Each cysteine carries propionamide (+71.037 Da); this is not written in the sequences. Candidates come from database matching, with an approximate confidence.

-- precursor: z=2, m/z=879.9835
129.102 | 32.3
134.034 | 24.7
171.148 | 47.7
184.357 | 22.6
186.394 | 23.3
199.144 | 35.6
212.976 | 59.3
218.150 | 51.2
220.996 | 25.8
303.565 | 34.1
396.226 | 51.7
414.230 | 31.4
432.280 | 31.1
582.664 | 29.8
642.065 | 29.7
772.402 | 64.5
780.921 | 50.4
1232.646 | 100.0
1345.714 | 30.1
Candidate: VVQSISAQQEKETIAK
Conf.: probable, 90%
Molecular formula: C75H131N21O27
Calculated mass: 1757.9523 Da
Matched intensity: 68%
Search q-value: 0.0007
Protein: ATP synthase peripheral stalk subunit b, mitochondrial (ATP5PB, P13619)
Location: 223-238
Species: Bos taurus
Precursor neutral mass: 1757.952 Da
Stretches of unproven order: Q3-S4, S6-E12, T13-I14, A15-K16
Matched peaks: y1-H2O 129.102; a2 171.148; b2 199.144; y2 218.150; b4-H2O 396.226; b4 414.230; y4 432.280; y14-NH3 2+ 772.402; y14 2+ 780.921; y11 1232.646; y12 1345.714

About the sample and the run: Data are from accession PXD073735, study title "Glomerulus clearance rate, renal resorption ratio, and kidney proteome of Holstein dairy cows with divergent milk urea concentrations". Source species: Bos taurus. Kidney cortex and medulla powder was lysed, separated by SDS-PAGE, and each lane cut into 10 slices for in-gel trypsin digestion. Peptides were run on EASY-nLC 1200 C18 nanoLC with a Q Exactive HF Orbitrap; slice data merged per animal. Sample details: strain: German Holstein; material: kidney cortex and medulla; medium: total mixed ration, 15% crude protein. The enzyme used for digestion was trypsin. Which instrument? Q Exactive HF.